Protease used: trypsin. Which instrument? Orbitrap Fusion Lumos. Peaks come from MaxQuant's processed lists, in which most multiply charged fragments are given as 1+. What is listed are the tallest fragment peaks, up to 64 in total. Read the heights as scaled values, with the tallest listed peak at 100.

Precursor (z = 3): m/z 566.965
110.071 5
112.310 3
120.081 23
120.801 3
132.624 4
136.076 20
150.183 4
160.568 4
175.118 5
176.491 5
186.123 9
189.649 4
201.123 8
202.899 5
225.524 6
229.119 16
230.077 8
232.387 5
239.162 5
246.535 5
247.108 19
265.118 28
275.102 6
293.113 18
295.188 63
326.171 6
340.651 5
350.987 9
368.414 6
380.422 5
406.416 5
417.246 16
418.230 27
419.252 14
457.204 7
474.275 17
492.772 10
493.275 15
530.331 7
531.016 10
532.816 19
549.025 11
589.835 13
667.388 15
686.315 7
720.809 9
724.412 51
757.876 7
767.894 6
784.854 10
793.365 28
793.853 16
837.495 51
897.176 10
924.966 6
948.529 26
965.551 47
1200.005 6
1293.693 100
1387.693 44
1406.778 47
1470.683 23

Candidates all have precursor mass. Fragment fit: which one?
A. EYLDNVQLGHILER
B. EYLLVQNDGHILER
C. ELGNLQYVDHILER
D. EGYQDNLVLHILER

Chosen: A (EYLDNVQLGHILER). Matched ions (b and y): 13 for A, 8 for B, 4 for C and 4 for D.

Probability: 0.99
Peak assignments: immonium H 110.071, immonium Y 136.076, y1 175.118, internal LD-28 201.123, internal LD 229.119, internal DN 230.077, a2 265.118, b2-18 275.102, b2 293.113, y3 417.246, y7^2 419.252, internal DNVQ 457.204, y8-18^2 474.275, internal HILE 493.275, y4 530.331, y9^2 532.816, y10^2 589.835, y5 667.388, y6 724.412, y7 837.495, y8-17 948.529, y8 965.551, y11 1293.693, y12 1406.778